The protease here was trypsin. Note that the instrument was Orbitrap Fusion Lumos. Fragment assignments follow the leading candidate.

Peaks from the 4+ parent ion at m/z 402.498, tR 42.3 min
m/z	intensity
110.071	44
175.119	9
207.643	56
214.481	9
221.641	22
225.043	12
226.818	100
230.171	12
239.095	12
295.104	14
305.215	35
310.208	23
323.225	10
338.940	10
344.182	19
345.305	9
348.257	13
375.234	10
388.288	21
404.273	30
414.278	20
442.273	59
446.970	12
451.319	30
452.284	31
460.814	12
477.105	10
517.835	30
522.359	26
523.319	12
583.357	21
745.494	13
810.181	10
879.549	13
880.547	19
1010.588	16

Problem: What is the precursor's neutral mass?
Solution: (m/z − 1.00728) × 4 = 1605.963 Da.

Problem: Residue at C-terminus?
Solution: Arginine, i.e. R.

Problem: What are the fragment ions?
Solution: y1 at 175.119; y3 at 375.234; y4²⁺ at 404.273; y5²⁺ at 460.814; y6²⁺ at 517.835; y7²⁺ at 583.357; b1 at 442.273; b1²⁺ at 221.641; b3²⁺ at 344.182; a1 at 414.278; imm. H at 110.071; tag ion at 305.215

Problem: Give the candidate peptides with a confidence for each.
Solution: (+304.21)-HMNIK(+304.21)VTR
Certainty: very high

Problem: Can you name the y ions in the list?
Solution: y1, y3, y4, y5, y6 and y7.

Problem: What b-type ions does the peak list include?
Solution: b1 and b3.